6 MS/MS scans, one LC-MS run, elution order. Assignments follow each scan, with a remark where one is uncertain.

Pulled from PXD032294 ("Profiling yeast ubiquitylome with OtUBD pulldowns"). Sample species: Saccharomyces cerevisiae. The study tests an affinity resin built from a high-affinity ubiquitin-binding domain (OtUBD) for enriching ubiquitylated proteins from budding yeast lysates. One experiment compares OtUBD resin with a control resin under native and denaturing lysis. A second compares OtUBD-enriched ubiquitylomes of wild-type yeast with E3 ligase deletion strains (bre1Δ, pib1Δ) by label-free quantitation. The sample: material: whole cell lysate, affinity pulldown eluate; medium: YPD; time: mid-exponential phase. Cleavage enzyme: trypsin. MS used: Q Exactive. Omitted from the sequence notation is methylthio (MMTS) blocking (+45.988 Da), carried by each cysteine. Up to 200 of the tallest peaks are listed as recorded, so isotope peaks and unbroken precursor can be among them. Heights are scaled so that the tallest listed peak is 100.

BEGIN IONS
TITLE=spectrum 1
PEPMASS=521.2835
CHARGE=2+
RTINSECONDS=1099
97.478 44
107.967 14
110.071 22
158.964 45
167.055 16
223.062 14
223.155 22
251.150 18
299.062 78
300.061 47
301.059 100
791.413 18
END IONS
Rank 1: HLHQHIEK, possible
Identified fragments: {"110.071": "imm(H)", "223.155": "a2", "251.150": "b2", "791.413": "y6"}

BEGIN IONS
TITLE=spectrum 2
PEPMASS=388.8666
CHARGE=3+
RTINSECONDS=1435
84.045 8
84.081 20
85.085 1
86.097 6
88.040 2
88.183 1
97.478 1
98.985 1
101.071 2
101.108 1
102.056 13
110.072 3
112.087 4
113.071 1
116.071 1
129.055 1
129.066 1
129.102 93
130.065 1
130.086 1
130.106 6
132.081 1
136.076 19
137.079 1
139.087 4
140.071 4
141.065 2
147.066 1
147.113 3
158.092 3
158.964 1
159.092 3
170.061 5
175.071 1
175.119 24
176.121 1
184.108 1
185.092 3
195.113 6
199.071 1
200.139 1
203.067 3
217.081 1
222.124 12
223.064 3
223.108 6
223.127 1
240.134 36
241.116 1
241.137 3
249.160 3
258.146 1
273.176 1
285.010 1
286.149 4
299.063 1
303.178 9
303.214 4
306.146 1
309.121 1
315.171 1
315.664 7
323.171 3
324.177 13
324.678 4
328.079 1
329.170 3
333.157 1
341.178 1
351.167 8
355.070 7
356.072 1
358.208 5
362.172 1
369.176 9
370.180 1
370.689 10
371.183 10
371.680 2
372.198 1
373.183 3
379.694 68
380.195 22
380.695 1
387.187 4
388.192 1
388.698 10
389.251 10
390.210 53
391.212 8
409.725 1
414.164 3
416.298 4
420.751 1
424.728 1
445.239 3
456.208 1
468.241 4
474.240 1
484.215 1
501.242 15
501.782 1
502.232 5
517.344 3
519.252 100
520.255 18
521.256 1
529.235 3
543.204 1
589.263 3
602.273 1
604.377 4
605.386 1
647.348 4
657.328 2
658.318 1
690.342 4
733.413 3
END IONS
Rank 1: QTSDESTIKR, probable
Mass error: -0.2 ppm; Bond coverage: 8 of 9; Protein: Proteasome component ECM29 (ECM29, P38737)
Identified fragments: {"84.045": "imm(E-H2O)", "84.081": "imm(K-NH3)", "85.085": "imm(K-NH3) isotope", "86.097": "imm(L/I)", "88.040": "imm(D)", "101.071": "a1", "101.108": "imm(K)", "102.056": "imm(E)", "112.087": "imm(R-NH3)", "158.092": "y1-NH3", "175.119": "y1", "176.121": "y1 isotope", "200.139": "y3-NH3++", "303.214": "y2", "358.208": "y6-H2O++", "414.164": "b4-H2O", "416.298": "y3", "424.728": "y7++", "468.241": "y8++", "517.344": "y4", "543.204": "b5-H2O", "604.377": "y5", "605.386": "y5 isotope", "733.413": "y6"}

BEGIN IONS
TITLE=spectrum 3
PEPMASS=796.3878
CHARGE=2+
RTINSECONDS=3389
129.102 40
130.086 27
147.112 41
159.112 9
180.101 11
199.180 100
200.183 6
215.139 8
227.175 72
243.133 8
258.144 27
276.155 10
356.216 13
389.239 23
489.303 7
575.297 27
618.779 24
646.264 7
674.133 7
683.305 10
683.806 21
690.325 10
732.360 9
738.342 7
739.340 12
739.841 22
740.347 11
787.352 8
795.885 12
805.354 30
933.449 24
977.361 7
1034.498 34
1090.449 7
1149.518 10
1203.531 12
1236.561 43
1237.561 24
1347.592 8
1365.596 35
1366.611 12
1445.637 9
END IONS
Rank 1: LLESDTKDDADLEK, confident
Mass error: -0.9 ppm; Bond coverage: 12 of 13; Protein: Bud site selection protein 4 (BUD4, P47136)
Identified fragments: {"129.102": "y1-H2O", "130.086": "y1-NH3", "147.112": "y1", "199.180": "a2", "200.183": "a2 isotope", "215.139": "int(LE-CO)", "227.175": "b2", "243.133": "int(LE)", "258.144": "y2-H2O", "276.155": "y2", "356.216": "b3", "389.239": "y3", "575.297": "y5", "618.779": "y11++", "683.305": "y12++", "690.325": "y6", "739.841": "y13++", "740.347": "y13++ isotope", "787.352": "y7-H2O", "805.354": "y7", "933.449": "y8", "1034.498": "y9", "1149.518": "y10", "1203.531": "b11", "1236.561": "y11", "1237.561": "y11 isotope", "1347.592": "y12-H2O", "1365.596": "y12", "1366.611": "y12 isotope", "1445.637": "b13"}

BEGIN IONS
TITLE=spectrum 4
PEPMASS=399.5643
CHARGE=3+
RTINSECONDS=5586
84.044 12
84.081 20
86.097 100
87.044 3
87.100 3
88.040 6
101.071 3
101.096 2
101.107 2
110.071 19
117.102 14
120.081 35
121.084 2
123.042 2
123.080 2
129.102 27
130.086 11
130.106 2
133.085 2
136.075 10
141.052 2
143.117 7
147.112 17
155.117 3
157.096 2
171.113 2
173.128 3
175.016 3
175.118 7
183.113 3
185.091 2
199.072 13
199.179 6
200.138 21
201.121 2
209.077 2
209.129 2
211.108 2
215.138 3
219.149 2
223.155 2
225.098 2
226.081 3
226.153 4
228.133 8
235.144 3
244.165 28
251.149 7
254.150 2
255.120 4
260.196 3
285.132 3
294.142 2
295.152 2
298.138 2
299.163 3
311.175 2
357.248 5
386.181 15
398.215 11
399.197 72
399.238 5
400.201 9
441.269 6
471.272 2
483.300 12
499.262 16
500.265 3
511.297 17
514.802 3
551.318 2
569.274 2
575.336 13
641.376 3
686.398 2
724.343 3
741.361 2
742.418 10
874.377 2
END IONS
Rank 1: VQNITFHIPK, confident
Mass error: -0.2 ppm; Bond coverage: 6 of 9; Protein: DNA polymerase epsilon catalytic subunit A (POL2, P21951)
Identified fragments: {"84.044": "imm(Q-NH3)", "84.081": "imm(K-NH3)", "86.097": "imm(L/I)", "87.100": "imm(L/I) isotope", "101.071": "imm(Q)", "101.107": "imm(K)", "110.071": "imm(H)", "120.081": "imm(F)", "121.084": "imm(F) isotope", "129.102": "y1-H2O", "130.086": "y1-NH3", "130.106": "y1-H2O isotope", "147.112": "y1", "200.138": "a2", "211.108": "b2-NH3", "215.138": "int(IT)", "223.155": "int(HI-CO)", "226.153": "y2-H2O", "228.133": "b2", "244.165": "y2", "251.149": "int(HI)", "285.132": "int(FH)", "357.248": "y3", "386.181": "int(TFH)", "398.215": "int(FHI)", "499.262": "int(ITFH)", "500.265": "int(ITFH) isotope", "641.376": "y5", "742.418": "y6"}

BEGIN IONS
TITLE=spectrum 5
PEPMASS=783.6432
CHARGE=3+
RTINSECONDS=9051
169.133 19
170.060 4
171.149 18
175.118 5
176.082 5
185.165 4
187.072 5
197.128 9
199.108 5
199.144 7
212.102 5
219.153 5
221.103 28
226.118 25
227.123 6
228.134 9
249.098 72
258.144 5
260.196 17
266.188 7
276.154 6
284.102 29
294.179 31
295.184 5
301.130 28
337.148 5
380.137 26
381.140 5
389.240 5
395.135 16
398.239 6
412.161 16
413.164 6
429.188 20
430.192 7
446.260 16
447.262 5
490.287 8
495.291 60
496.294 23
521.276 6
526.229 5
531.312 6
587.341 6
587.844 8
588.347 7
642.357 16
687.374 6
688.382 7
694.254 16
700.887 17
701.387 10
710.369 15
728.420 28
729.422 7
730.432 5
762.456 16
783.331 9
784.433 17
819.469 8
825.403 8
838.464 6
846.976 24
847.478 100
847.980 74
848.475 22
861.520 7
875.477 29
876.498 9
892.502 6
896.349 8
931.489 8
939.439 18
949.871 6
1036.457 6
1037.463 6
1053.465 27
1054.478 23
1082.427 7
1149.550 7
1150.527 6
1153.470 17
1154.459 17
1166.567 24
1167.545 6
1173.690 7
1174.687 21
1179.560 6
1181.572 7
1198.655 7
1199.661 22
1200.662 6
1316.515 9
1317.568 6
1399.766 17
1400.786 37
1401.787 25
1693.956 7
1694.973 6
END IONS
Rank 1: [-17.0265]-QHMANEMAHYAADCWDGELK, confident
Mass error: -1.7 ppm; Bond coverage: 11 of 19; Protein: Glycine--tRNA ligase 1, mitochondrial (GRS1, P38088)
Identified fragments: {"221.103": "a2", "249.098": "b2", "260.196": "y2", "380.137": "b3", "381.140": "b3 isotope", "389.240": "y3", "446.260": "y4", "447.262": "y4 isotope", "694.254": "b6", "896.349": "b8", "949.871": "y16++", "1082.427": "y9", "1153.470": "y10", "1316.515": "y11"}
Another precursor seems to contribute: WNQPQPPVPEPIAHLFPPGPK/3 at m/z 782.75, with b2 301.130, y4 398.239, b3 429.188, y5 495.291, y6 642.357, y8 892.502, y13 1399.766

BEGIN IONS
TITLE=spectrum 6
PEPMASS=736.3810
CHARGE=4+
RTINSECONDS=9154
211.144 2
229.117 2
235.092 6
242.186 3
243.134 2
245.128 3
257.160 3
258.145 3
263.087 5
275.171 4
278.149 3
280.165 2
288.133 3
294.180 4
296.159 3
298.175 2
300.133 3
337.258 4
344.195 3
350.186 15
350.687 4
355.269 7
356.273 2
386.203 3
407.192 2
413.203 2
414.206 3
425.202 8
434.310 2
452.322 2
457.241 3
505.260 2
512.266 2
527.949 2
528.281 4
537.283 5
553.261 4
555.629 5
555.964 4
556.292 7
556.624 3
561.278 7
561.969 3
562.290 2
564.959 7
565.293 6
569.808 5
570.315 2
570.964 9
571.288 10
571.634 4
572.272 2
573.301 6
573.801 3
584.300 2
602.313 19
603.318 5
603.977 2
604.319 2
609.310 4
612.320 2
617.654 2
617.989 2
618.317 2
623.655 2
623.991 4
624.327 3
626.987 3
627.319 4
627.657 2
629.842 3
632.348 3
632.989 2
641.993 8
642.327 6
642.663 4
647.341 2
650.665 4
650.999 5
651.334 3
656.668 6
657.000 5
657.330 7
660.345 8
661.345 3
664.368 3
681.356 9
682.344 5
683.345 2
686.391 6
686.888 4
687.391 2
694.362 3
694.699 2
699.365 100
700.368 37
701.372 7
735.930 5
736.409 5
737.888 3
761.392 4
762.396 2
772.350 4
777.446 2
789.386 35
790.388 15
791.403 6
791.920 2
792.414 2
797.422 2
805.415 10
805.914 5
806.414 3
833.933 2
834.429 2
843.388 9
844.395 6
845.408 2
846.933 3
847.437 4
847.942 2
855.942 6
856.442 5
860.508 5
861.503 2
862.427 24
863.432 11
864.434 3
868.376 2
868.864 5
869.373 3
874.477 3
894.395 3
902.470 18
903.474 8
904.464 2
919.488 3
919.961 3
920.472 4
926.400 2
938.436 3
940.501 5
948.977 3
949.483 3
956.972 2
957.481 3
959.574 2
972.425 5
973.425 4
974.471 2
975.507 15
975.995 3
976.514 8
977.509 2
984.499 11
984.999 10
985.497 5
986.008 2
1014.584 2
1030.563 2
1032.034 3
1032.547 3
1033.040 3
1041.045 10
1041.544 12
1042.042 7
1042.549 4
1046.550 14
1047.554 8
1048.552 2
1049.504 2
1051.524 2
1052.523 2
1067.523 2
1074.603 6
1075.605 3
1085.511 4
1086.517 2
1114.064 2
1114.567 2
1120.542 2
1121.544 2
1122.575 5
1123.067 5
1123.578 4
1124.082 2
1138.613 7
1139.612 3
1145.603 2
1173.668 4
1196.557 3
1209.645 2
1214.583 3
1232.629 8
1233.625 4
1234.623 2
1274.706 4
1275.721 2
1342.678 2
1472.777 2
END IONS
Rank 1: RQEFVEIKDIVDHTWALYPPTEQK, confident
Mass error: -0.9 ppm; Bond coverage: 18 of 23; Protein: Arrestin-related trafficking adapter 3 (ALY2, P47029)
Identified fragments: {"229.117": "int(VE)", "242.186": "int(IK)", "243.134": "int(EI)", "257.160": "y2-H2O", "258.145": "y2-NH3", "275.171": "y2", "278.149": "int(PPT-H2O)", "288.133": "int(TW)", "296.159": "int(PPT)", "344.195": "b8+++", "350.186": "y6++", "350.687": "y6++ isotope", "386.203": "y3-H2O", "414.206": "b3", "425.202": "int(PPTE)", "505.260": "y4", "537.283": "b13+++", "553.261": "int(PPTEQ)", "561.278": "b4", "570.964": "b14+++", "573.301": "b9++", "573.801": "b9++ isotope", "584.300": "y5-H2O", "602.313": "y5", "603.318": "y5 isotope", "604.319": "y5 2nd isotope", "629.842": "b10++", "632.348": "a5", "632.989": "b15+++", "656.668": "b16+++", "657.000": "b16+++ isotope", "657.330": "b16+++ 2nd isotope", "660.345": "b5", "661.345": "b5 isotope", "681.356": "y6-H2O", "682.344": "y6-NH3", "683.345": "y6-NH3 isotope", "694.362": "b17+++", "694.699": "b17+++ isotope", "699.365": "y6", "700.368": "y6 isotope", "701.372": "y6 2nd isotope", "761.392": "a6", "762.396": "a6 isotope", "789.386": "b6", "790.388": "b6 isotope", "805.415": "b13++", "805.914": "b13++ isotope", "806.414": "b13++ 2nd isotope", "846.933": "b14-H2O++", "847.437": "b14-H2O++ isotope", "847.942": "b14-H2O++ 2nd isotope", "855.942": "b14++", "856.442": "b14++ isotope", "862.427": "y7", "863.432": "y7 isotope", "864.434": "y7 2nd isotope", "874.477": "a7", "902.470": "b7", "903.474": "b7 isotope", "948.977": "b15++", "949.483": "b15++ isotope", "956.972": "y16++", "957.481": "y16++ isotope", "975.507": "y8", "975.995": "b16-NH3++", "976.514": "y8 isotope", "977.509": "y8 2nd isotope", "984.499": "b16++", "984.999": "b16++ isotope", "985.497": "b16++ 2nd isotope", "1030.563": "b8", "1032.034": "b17-H2O++", "1041.045": "b17++", "1041.544": "b17++ isotope", "1042.042": "b17++ 2nd isotope", "1042.549": "b17++ 3rd isotope", "1046.550": "y9", "1047.554": "y9 isotope", "1048.552": "y9 2nd isotope", "1114.064": "b18-NH3++", "1114.567": "b18-NH3++ isotope", "1122.575": "b18++", "1123.067": "b18++ isotope", "1123.578": "b18++ 2nd isotope", "1124.082": "b18++ 3rd isotope", "1232.629": "y10", "1233.625": "y10 isotope", "1234.623": "y10 2nd isotope", "1472.777": "b12"}